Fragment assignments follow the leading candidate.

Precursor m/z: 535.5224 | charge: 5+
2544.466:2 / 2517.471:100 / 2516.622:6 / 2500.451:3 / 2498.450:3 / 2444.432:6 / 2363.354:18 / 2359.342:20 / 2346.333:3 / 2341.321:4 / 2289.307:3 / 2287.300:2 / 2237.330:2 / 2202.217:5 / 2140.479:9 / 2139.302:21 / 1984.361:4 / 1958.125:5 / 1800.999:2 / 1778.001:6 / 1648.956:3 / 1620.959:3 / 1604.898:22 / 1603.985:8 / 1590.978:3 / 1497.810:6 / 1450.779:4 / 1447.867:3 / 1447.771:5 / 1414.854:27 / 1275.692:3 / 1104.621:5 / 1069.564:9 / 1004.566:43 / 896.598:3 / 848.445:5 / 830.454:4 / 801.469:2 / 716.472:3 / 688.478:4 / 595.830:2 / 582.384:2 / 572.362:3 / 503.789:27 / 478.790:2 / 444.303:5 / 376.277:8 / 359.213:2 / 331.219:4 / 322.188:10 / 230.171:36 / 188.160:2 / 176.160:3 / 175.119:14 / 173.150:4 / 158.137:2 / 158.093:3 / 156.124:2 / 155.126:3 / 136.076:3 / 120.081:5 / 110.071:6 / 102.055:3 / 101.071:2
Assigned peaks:
ion	m/z
y1	376.277
y3	896.598
y10	1958.125
b1	359.213
b2	716.472
b6	1414.854
b8	1648.956
b9	1778.001
a1	331.219
a2	688.478
a8	1620.959
immonium E	102.055
immonium Y	136.076
tag ion	230.171
Best hit: (tmt)-EK(tmt)PK(tmt)EDAYEYK(tmt)K(tmt) (0.90)
Modified residues: a TMT 6/10/11-plex tag on the N-terminus, a TMT 6/10/11-plex tag on K2, a TMT 6/10/11-plex tag on K4, a TMT 6/10/11-plex tag on K11 and a TMT 6/10/11-plex tag on K12
Calculated monoisotopic mass: 2672.5763 Da
Explained intensity: 20%
Backbone bonds with an ion: 6 of 11
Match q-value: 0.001
Protein: U3 small nucleolar ribonucleoprotein protein MPP10 (MPHOSPH10, O00566)
Location: 445-456
Protein's organism: Homo sapiens
Measured neutral mass: 2672.576 Da
Order taken from the database: P3-D6, A7-Y8, Y10-K11

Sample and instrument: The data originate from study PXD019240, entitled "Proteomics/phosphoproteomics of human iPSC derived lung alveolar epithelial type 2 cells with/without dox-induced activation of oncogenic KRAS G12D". organism=Homo sapiens. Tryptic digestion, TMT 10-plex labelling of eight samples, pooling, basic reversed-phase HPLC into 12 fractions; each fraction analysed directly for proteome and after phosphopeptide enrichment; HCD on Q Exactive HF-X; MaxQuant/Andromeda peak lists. The sample: strain: iPSC line with NKX2-1 GFP and SFTPC tdTomato reporters; material: iPSC-derived alveolar epithelial type 2 cells; genotype: doxycycline-inducible KRAS G12D in AAVS1; extract: whole proteome; tmt mix: doxycycline vs vehicle. Protease used: trypsin. Which instrument? Q Exactive HF-X. The peak lists were processed by MaxQuant, which moves fragments of known charge to their 1+ m/z.